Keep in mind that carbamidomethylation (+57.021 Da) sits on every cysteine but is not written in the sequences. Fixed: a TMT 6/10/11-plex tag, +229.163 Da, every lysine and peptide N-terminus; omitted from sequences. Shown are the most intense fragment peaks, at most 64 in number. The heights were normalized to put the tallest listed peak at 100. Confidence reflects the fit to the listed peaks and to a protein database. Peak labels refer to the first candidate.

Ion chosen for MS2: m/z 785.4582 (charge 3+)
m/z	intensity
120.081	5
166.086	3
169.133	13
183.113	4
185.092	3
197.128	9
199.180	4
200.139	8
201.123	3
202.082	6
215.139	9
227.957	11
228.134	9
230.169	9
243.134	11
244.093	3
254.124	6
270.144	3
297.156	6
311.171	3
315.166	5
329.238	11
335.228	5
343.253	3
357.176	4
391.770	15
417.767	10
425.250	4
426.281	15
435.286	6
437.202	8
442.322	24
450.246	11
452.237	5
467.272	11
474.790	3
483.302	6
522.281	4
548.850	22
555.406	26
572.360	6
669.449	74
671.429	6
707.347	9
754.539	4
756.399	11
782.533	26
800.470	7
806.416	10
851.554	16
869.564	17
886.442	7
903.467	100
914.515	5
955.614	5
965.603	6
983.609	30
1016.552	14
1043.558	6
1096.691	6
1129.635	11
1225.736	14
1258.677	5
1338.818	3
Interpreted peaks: 166.09 [y1] | 437.20 [y4] | 297.16 [y5++] | 707.35 [y6] | 806.42 [y7] | 903.47 [y8] | 452.24 [y8++] | 1016.55 [y9] | 1129.64 [y10] | 1258.68 [y11] | 329.24 [b1] | 442.32 [b2] | 555.41 [b3] | 669.45 [b4] | 782.53 [b5] | 869.56 [b6] | 983.61 [b7] | 1096.69 [b8] | 1225.74 [b9] | 1338.82 [b10] | 886.44 [y8-NH3] | 851.55 [b6-H2O] | 965.60 [b7-H2O] | 754.54 [a5] | 955.61 [a7] | 169.13 [internal PV-CO] | 183.11 [internal LS-H2O] | 185.09 [internal PS] | 197.13 [internal PV] | 200.14 [internal LN-CO] | 201.12 [internal LS] | 202.08 [internal SN] | 215.14 [internal LE-CO] | 228.13 [internal LN] | 243.13 [internal LE] | 311.17 [internal PVN] | 315.17 [internal NLS] | 357.18 [internal NLE] | 467.27 [internal PVNR] | 120.08 [immonium F] | 230.17 [whole tag]
Likeliest peptide: VLLNLSNLELIPVNRPSSF (confidence 99%)
Elemental formula: C105[13C]4H181N26[15N]O30 | Calculated monoisotopic mass: 2353.3572 Da | Share of listed intensity explained: 76% | Precursor neutral mass: 2353.353 Da | Stretches of unproven order: P16-S18

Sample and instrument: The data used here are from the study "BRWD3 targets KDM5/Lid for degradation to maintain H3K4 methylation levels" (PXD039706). Derived from Drosophila melanogaster. Sample details: material: embryos; time: 18-24 h after egg laying; extract: anti-HA immunoprecipitation; mixed conditions: BRWD3-HA IP and Oregon-R control IP, 3 replicates each. Proteins were subjected to digestion with trypsin. Spectra from Orbitrap Fusion, fragmentation method HCD.